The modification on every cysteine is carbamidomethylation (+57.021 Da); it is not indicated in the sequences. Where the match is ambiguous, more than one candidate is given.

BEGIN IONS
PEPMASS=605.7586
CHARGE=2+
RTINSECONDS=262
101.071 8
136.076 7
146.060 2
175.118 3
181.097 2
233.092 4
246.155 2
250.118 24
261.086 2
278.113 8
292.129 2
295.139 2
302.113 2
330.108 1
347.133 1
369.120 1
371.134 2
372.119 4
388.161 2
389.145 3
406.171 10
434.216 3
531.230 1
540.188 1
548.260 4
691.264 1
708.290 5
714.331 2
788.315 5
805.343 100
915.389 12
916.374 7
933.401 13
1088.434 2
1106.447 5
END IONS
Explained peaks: 175.118 -> y1 +R | 246.155 -> y2 +A | 434.216 -> y4 +GM | 548.260 -> y5 +N | 708.290 -> y6 +C | 805.343 -> y7 +P | 933.401 -> y8 +Q | 278.113 -> b2 +NY | 406.171 -> b3 +Q | 531.230 -> y5-NH3 | 691.264 -> y6-NH3 | 788.315 -> y7-NH3 | 916.374 -> y8-NH3 | 261.086 -> b2-NH3 | 388.161 -> b3-H2O | 389.145 -> b3-NH3 | 250.118 -> a2 | 292.129 -> int. YQ | 101.071 -> Q immonium | 136.076 -> Y immonium
Plausible peptides:
* NYQPCNGMAR, near certain
Error: +0.6 ppm | Intensity explained: 83% | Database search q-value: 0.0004

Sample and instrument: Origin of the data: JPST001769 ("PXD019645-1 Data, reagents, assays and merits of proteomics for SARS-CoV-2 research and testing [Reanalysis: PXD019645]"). The protease here was trypsin. Mass spectrometer used: Orbitrap Fusion Lumos.